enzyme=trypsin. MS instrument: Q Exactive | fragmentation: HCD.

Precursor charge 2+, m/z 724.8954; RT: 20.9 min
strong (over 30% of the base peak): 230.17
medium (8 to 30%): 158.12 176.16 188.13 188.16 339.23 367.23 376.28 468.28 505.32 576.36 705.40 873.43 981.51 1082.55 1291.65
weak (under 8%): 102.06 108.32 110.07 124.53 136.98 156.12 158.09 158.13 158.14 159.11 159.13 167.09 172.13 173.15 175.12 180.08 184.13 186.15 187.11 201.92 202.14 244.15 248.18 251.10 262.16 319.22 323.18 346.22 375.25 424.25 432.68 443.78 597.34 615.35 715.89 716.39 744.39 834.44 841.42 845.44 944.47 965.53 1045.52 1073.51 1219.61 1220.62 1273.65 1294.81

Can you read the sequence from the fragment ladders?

Precursor m/z = 724.8954, charge = 2+, neutral mass = 1447.776 Da.

The y-ion series, read from the C-terminus, with a start of 19.018 (water plus a proton):
y1 376.28: +357.26 = K(+229.16)
y2 505.32: +129.04 = E
y3 576.36: +71.04 = A
y4 705.40: +129.04 = E
y5 834.44: +129.04 = E
y6 981.51: +147.07 = F
y7 1082.55: +101.04 = T
The whole peptide (MH+) lies 366.23 above the last y ion, matching H with the terminal +229.16

b-ion ladder, read starting at the N-terminus, from a single proton (1.007):
b1 367.23: +366.22 = H with the terminal +229.16
b2 468.28: +101.05 = T
b3 615.35: +147.07 = F
b4 744.39: +129.04 = E
b5 873.43: +129.04 = E
b6 944.47: +71.04 = A
b7 1073.51: +129.04 = E
What remains between the final b ion and the whole peptide (MH+, less water)? 357.26 = K(+229.16)

We match the spectrum to [TMT6plex]-HTFEEAEK[TMT6plex], calculated mass 1447.771 Da.

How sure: confident
Ions assigned: {"y1": 376.28, "y2": 505.32, "y3": 576.36, "y4": 705.40, "y5": 834.44, "y6": 981.51, "y7": 1082.55, "b1": 367.23, "b2": 468.28, "b3": 615.35, "b4": 744.39, "b5": 873.43, "b6": 944.47, "b7": 1073.51, "b3-H2O": 597.34, "a1": 339.23, "a4": 716.39, "a5": 845.44, "a7": 1045.52, "p-H2O++": 715.89, "Imm-E": 102.06, "Imm-H": 110.07, "whole tag": 230.17}